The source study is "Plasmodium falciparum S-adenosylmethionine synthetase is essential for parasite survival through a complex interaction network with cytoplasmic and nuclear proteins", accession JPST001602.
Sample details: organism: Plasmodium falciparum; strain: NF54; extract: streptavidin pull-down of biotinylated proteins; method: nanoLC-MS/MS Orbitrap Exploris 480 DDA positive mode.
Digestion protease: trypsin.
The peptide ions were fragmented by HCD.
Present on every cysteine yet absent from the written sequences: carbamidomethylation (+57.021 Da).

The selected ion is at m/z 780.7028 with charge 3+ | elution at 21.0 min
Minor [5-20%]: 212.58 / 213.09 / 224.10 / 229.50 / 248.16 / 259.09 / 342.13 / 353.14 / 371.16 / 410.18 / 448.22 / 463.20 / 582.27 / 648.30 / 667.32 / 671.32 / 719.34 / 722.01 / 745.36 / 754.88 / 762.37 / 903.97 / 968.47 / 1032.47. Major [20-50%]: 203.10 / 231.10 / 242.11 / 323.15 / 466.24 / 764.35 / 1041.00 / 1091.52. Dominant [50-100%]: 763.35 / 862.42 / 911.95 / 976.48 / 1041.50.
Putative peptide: ASTEEVSQERSENSIQVSMTK
Confidence in the match: probable, 90%
Alternative assignments: none
Mods: none; Bonds covered: 8 of 20; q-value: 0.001; Neutral mass: 2339.087 Da; Order taken from the database: A1-S2, S7-Q8, E9-V17, S18-M19, T20-K21
Peaks accounted for: [(203.10, "internal TE-CO"), (213.09, "internal TE-H2O"), (231.10, "internal TE"), (242.11, "b3-H2O"), (248.16, "y2"), (259.09, "internal EE"), (371.16, "b4-H2O"), (448.22, "y4-H2O"), (466.24, "y4"), (754.88, "y13 2+"), (862.42, "y15 2+"), (911.95, "y16 2+"), (976.48, "y17 2+"), (1041.00, "y18 2+"), (1041.50, "y18 2+ iso1"), (1091.52, "y19 2+")]